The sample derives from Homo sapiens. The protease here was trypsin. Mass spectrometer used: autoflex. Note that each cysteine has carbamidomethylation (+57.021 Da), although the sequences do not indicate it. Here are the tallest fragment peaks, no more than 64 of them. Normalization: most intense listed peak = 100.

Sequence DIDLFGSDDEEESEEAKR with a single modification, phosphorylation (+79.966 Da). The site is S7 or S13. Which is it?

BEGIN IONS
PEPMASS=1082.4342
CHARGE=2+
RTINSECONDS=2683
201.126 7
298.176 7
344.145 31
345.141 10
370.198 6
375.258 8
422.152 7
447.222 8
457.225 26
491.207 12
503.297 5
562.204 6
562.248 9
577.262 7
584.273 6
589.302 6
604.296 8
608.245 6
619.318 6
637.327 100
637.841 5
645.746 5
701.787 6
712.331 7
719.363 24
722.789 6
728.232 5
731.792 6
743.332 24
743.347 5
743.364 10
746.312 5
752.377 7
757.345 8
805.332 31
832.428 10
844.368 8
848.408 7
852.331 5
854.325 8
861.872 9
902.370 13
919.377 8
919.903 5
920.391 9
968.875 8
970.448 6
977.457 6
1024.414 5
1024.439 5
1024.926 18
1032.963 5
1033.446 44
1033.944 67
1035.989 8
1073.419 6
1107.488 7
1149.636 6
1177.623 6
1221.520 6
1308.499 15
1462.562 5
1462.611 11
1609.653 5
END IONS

The modification is on S7: DIDLFGS(ph)DDEEESEEAKR. Fits S7, not S13: y6 at 719.363, y7 at 848.408 and y10 at 1221.520.

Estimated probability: 99%
Matched peaks:
m/z 201.13: a2
m/z 344.15: b3
m/z 457.23: b4
m/z 503.30: y4
m/z 604.30: b5
m/z 719.36: y6
m/z 731.79: y13-H3PO4^2
m/z 805.33: y14-H3PO4^2
m/z 848.41: y7
m/z 854.33: y14^2
m/z 861.87: y15-H3PO4^2
m/z 919.38: y16-H3PO4^2
m/z 977.46: y8
m/z 1024.93: y17^2
m/z 1033.45: p-H3PO4^2
m/z 1033.94: p-H3PO4^2 M+1
m/z 1073.42: p-H2O^2
m/z 1221.52: y10
m/z 1462.61: y13-H3PO4
m/z 1609.65: y14-H3PO4